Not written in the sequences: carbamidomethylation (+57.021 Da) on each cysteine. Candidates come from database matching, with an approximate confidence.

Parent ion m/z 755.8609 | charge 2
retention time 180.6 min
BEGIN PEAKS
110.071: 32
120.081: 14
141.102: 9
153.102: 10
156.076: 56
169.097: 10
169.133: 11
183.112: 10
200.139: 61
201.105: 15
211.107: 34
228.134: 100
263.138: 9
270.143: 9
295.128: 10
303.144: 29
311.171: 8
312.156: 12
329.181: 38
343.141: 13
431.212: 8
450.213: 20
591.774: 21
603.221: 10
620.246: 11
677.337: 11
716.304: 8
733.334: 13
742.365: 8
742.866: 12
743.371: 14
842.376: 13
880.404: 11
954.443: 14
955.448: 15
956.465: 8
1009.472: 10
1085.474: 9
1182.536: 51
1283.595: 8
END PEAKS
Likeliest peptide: NLTPMNYNIFFH [near certain, 99%]
Modifications: none | Intensity explained: 75% | Taxon: Homo sapiens | Neutral mass: 1509.707 Da | Residues whose order the peaks leave open: N1-L2, N6-Y7, N8-I9
Assigned peaks: 228.134: b2, 200.139: a2, 156.076: y1, 1182.536: y9, 329.181: b3, 211.107: b2-NH3, 110.071: immonium H, 303.144: y2, 591.774: y9++, 450.213: y3, 955.448: y7 isotope, 954.443: y7, 120.081: immonium F, 343.141: internal PMN, 733.334: internal PMNYNI, 312.156: b3-NH3, 620.246: internal PMNYN, 677.337: y5, 1085.474: y8, 1283.595: y10, 311.171: b3-H2O

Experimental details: Derived from Homo sapiens. Sample conditions: strain: K562; treatment: none (nuclear proteome); extract: nuclear extract, FASP digest; method: label-free, SAX fractionation; fraction: SAX pH 5. Peptides were fragmented with HCD.